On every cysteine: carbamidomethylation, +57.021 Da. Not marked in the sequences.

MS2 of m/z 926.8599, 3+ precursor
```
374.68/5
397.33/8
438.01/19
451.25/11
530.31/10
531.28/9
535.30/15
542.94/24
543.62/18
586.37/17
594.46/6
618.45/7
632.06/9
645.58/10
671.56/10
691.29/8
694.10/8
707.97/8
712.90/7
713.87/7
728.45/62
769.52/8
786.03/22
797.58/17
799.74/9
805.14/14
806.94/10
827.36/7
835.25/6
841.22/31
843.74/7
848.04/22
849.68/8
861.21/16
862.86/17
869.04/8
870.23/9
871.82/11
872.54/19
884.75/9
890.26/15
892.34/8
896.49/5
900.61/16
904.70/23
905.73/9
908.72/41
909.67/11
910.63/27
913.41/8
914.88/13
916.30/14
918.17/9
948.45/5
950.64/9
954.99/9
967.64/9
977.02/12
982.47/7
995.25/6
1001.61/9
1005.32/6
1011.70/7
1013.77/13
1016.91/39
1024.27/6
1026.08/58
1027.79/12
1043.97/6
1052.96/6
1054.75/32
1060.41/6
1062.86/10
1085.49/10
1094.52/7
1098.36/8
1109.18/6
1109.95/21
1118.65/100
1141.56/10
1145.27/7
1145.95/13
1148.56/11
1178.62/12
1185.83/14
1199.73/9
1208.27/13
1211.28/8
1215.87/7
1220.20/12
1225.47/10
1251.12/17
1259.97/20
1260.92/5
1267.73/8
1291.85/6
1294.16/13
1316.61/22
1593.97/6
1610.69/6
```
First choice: KEVIVSAGSVQSPGILELSGVGQPSVLK 98%
Mods: none
Calculated mass: 2777.5539 Da
Precursor error: +1.4 ppm
Observed mass: 2777.558 Da
Stretches of unproven order: K1-S9, V10-Q11, P13-E17, P24-K28
Ions assigned:
b(23)^2	1118.65
y(7)	728.45
b(21)^2	1026.08
b(22)^2	1054.75
y(17)^2	841.22
y(11)^2	542.94
b(18)^2	904.70
b(17)^2	848.04
b(27)^2 or y(27)-18^2	1316.61
y(16)^2	797.58
b(12)	1185.83
b(20)^2	977.02
y(6)	671.56
b(20)-18^2	967.64
y(19)^2	954.99
y(9)	884.75
y(8)	827.36
y(16)	1593.97

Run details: In terms of species, the sample is from Verticillium longisporum. Conditions of this sample: strain: Vl43; material: culture supernatant (exoproteome); medium: simulated xylem medium; time: 4 days in test medium after 4 days pre-culture. Cleavage enzyme: trypsin. Instrument: LTQ Orbitrap Velos, CID. Fragment masses are of low resolution, good to about 0.5 m/z.